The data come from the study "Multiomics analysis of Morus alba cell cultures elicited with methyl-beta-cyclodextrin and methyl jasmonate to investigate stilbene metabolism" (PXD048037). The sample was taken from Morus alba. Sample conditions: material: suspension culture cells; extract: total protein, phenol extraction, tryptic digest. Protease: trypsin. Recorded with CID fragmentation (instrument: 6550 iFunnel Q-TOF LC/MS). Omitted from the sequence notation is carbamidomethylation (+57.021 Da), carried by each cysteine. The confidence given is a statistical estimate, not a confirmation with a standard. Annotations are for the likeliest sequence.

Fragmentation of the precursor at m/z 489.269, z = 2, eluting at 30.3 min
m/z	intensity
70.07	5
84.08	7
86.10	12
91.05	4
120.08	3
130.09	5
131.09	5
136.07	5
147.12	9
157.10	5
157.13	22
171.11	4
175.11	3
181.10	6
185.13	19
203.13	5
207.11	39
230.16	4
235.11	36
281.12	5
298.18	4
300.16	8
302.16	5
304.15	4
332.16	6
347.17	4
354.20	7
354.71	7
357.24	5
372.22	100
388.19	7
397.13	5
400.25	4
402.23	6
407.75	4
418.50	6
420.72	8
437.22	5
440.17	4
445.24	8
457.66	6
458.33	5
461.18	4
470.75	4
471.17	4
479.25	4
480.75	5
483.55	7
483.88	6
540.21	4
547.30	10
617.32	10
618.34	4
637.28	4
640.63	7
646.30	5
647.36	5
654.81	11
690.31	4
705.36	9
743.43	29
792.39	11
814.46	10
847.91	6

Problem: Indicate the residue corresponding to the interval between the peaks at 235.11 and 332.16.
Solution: Difference 97.05, in line with proline (P) (residue mass 97.05).

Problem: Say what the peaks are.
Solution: 147.12 is y1, 357.24 is y3, 743.43 is y7, 372.22 is y7 2+, 814.46 is y8, 235.11 is b2, 332.16 is b3, 130.09 is y1-NH3, 207.11 is a2, 480.75 is parent-NH3 2+, 300.16 is int(PTT), 70.07 is immonium P, 84.08 is immonium K-NH3, 86.10 is immonium L/I, 136.07 is immonium Y

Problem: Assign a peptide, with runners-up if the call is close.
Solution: YAPTTSPLK
Assignment confidence: very likely, 85%
Other candidates: none in contention

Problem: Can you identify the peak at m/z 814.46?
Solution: Assignment for m/z 814.46: y8, i.e. the last 8 residues (APTTSPLK), charge 1+.

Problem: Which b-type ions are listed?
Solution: b2 and b3.

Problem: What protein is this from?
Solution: Glutathione peroxidase (L484_024694, W9RT74, Morus notabilis), residues 149 to 157.